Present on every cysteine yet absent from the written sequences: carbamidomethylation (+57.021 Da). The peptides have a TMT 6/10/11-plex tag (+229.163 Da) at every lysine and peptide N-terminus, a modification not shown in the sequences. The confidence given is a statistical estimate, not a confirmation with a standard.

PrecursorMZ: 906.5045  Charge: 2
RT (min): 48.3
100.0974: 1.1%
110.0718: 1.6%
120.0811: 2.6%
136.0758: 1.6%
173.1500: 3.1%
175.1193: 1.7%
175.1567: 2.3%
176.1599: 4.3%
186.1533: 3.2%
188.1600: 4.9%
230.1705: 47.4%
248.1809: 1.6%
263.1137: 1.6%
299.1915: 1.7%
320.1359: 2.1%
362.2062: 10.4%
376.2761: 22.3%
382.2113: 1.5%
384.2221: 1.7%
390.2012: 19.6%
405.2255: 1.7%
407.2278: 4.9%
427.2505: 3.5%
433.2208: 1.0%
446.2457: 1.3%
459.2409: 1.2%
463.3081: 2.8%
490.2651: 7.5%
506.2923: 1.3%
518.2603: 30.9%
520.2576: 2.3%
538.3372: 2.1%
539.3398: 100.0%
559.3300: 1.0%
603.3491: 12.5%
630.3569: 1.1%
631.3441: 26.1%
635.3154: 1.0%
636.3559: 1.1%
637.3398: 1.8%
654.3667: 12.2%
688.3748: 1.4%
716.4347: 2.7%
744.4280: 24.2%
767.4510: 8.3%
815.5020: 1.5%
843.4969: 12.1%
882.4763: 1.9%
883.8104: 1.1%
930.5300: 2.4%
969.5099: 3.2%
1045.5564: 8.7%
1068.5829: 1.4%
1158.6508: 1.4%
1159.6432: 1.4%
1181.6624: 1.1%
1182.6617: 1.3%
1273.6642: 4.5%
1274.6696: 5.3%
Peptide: CQILVSDIDYK 0.99
Monoisotopic mass: 1810.9905 Da
Precursor error: +2.2 ppm
Share of listed intensity explained: 85%
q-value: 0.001
Observed mass: 1810.994 Da
Residues the ladder does not order: none
Annotated peaks: 376.2761: y1, 539.3398: y2, 654.3667: y3, 767.4510: y4, 882.4763: y5, 969.5099: y6, 1068.5829: y7, 1181.6624: y8, 390.2012: b1, 518.2603: b2, 631.3441: b3, 744.4280: b4, 843.4969: b5, 930.5300: b6, 1045.5564: b7, 1158.6508: b8, 1273.6642: b9, 636.3559: y3-H2O, 637.3398: y3-NH3, 362.2062: a1, 490.2651: a2, 603.3491: a3, 716.4347: a4, 815.5020: a5, 136.0758: imm. Y, 230.1705: intact tag, 1182.6617: y8 iso1, 1274.6696: b9 iso1

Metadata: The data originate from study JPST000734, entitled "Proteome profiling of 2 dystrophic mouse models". This sample is of Mus musculus origin. Experimental condition: strain: C57BL/6 background; material: tibialis anterior muscle; health: mixed: healthy and Duchenne muscular dystrophy models; multiplexed genotypes: wild type, mdx, mdx52 (3 mice each); fraction: IEF fraction 26. Proteins were cut into peptides with trypsin. Precursors were fragmented using HCD; instrument: Q Exactive.